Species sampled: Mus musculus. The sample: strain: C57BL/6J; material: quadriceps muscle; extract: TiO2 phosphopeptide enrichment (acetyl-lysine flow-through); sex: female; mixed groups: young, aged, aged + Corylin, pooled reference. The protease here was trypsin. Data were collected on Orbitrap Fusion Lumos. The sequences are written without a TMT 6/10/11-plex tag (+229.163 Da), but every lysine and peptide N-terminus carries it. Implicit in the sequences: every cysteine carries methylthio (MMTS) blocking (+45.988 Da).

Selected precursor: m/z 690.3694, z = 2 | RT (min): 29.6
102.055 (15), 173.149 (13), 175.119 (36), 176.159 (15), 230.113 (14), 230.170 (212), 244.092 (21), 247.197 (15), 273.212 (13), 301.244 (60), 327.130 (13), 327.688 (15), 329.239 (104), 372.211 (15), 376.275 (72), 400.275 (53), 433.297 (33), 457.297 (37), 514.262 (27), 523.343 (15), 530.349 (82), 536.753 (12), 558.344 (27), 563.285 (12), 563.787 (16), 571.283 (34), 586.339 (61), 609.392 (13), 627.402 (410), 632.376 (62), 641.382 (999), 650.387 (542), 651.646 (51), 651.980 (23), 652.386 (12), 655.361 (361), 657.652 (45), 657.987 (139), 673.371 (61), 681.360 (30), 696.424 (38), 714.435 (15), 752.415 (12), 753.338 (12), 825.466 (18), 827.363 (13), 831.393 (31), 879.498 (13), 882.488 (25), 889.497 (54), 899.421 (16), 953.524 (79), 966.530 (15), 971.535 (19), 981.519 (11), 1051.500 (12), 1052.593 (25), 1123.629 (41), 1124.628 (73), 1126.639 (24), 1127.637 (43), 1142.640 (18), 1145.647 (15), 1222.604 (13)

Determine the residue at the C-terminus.
Lysine, i.e. K.

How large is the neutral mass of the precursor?
1378.724 Da. Working: subtract the proton mass 1.00728 from the m/z, then multiply by 2.

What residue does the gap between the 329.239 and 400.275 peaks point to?
A difference of 71.036 is observed; it matches alanine (A), residue mass 71.037.

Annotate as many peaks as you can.
immonium E = 102.055, intact tag = 230.170, a1 = 301.244, b1 = 329.239, y1 = 376.275, b2 = 400.275, y2 = 433.297, b3 = 457.297, y3 = 530.349, a4 = 558.344, b4 = 586.339, y4-H2O = 609.392, y4 = 627.402, p-H3PO4++ = 641.382, b5-H3PO4 = 655.361, p-H2O++ = 681.360, y5-H3PO4 = 696.424, b6-H3PO4 = 752.415, b5 = 753.338, y6-H3PO4 = 825.466, y7-H3PO4 = 882.488, y8-H3PO4 = 953.524, y8 = 1051.500

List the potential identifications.
VAGES(ph)PPGK (almost certain)

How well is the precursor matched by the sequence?
The expected m/z is 690.3704, making the error -1.5 ppm.